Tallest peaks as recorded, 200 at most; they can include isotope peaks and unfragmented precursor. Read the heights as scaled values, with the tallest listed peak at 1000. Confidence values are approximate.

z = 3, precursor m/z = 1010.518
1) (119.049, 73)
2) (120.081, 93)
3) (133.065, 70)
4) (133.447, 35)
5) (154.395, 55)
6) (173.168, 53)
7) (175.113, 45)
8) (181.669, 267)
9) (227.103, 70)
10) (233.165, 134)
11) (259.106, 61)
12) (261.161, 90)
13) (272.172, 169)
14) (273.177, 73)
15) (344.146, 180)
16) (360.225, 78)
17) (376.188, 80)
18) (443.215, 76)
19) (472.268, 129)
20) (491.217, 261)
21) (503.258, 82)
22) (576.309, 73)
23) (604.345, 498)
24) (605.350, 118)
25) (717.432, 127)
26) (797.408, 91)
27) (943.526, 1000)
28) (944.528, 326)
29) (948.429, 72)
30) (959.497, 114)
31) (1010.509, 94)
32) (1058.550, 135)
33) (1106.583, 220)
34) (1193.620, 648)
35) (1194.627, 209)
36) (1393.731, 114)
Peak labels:
- imm F, 120.08
- int. PE, 227.10
- a2, 233.17
- b2, 261.16
- int. IDD, 344.15
- y4, 360.23
- b3, 376.19
- int. DDIV, 443.22
- y9++, 472.27
- b4, 491.22
- y6, 604.35
- y6 iso1, 605.35
- y7, 717.43
- y9, 943.53
- y9 iso1, 944.53
- b9, 959.50
- b10, 1058.55
- y10, 1106.58
- y11, 1193.62
- y11 iso1, 1194.63
- y13, 1393.73
Assignment: FIDDIVAGQVFINGM[Oxidation]TVSYPELPFGGVK
ID confidence: 0.90
Other candidates: none
Mods: oxidation on M15
Molecular formula: C141H213N31O41S
Monoisotopic mass: 3028.5256 Da
Cleavages seen: 12 of 27
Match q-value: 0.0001
Neutral mass: 3028.532 Da

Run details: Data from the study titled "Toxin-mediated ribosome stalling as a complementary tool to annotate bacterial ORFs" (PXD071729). The analysed material came from Mycobacterium tuberculosis H37Rv. Digestion of the proteins employed trypsin. Instrument used: Orbitrap Eclipse.